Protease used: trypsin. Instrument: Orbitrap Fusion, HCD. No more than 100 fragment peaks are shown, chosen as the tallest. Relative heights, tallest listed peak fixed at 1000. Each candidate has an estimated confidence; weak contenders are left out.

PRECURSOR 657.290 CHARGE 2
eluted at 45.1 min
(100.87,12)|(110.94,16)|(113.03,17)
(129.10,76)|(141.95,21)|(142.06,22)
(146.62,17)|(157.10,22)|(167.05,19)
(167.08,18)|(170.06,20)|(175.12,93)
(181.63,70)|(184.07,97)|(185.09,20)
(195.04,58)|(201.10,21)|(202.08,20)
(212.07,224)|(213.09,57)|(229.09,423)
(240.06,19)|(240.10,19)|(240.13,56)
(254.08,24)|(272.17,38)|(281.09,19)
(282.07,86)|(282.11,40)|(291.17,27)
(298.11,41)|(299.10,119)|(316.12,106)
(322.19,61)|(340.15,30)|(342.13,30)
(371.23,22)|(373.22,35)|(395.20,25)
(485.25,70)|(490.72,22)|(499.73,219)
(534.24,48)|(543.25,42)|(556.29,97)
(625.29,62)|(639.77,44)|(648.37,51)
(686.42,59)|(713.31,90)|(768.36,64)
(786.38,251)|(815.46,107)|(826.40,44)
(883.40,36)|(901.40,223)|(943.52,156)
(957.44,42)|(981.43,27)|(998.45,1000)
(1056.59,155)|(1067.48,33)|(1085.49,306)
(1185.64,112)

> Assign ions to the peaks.
y8 (998.45) | b2 (229.09) | y9 (1085.49) | y6 (786.38) | b2-NH3 (212.07) | y7 (901.40) | y8++ (499.73) | b3-NH3 (299.10) | b3 (316.12) | y4 (556.29) | internal-NS-H2O (184.07) | y1 (175.12) | y3 (485.25) | y6-H2O (768.36) | y2 (322.19) | internal-PD (213.09) | y9-H2O++ (534.24) | y9++ (543.25) | b3-H2O (298.11) | y7-H2O (883.40) | y9-H2O (1067.48) | internal-PDE (342.13) | y8-NH3 (981.43) | y8-H2O++ (490.72) | internal-SP-CO (157.10) | a2 (201.10) | internal-NS (202.08) | internal-SP (185.09) | internal-SP-H2O (167.08)

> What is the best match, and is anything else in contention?
NNSPDETAYFR
Probability: 0.99
Runners-up: none

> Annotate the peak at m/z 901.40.
The identity of the m/z 901.40 peak is y7: the last 7 residues (DETAYFR), charge 1+.